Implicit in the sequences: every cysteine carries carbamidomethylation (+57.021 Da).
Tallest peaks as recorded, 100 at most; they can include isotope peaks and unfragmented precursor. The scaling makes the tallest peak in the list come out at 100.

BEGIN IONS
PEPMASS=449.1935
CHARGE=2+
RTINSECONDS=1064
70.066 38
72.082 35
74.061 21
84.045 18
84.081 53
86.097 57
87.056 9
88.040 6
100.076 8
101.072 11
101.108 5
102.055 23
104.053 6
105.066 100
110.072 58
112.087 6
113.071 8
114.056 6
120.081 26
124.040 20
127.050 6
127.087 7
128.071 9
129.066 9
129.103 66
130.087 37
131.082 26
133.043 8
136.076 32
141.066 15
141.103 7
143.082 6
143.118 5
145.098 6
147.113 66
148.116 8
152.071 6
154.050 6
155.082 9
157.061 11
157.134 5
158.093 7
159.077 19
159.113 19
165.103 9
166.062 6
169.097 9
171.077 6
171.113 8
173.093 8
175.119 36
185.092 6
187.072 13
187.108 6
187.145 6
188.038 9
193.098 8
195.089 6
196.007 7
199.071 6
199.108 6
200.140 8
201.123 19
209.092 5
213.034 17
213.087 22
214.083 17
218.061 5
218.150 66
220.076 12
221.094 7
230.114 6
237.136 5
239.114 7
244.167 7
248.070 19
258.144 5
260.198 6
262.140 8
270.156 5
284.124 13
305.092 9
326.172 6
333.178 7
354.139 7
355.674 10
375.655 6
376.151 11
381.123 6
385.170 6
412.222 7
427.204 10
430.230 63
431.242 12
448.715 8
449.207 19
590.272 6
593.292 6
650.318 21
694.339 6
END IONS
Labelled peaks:
147.11 → y_1
218.15 → y_2
333.18 → y_3
430.23 → y_4
593.29 → y_5
650.32 → y_6
248.07 → b_2
305.09 → b_3
129.10 → y_1-18
130.09 → y_1-17
200.14 → y_2-18
201.12 → y_2-17
412.22 → y_4-18
220.08 → a_2
284.12 → PDA internal
376.15 → YPD internal
381.12 → CGY internal
70.07 → imm(P)
84.08 → imm(K-17)
88.04 → imm(D)
101.11 → imm(K)
133.04 → imm(C(cam))
136.08 → imm(Y)
148.12 → y_1 isotope
Call: SCGYPDAK
Confidence: 99%
PTMs: only the fixed ones; Calculated mass: 896.3698 Da; Precursor mass error: +2.9 ppm; Bonds covered: 6 of 7; Protein: Ribosomal protein L37 (rpl-37.1, O62388); Location: 36-43; Organism: Caenorhabditis elegans; Observed mass: 896.372 Da; Cleavage: one end was not made by the enzyme; Order not fixed by the main ion series: S1-C2

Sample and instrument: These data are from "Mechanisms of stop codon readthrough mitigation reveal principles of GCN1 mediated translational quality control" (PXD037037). Species in the dataset: Caenorhabditis elegans and Homo sapiens. Protein cleavage by trypsin. Fragment spectra were generated by HCD and measured on Q Exactive HF.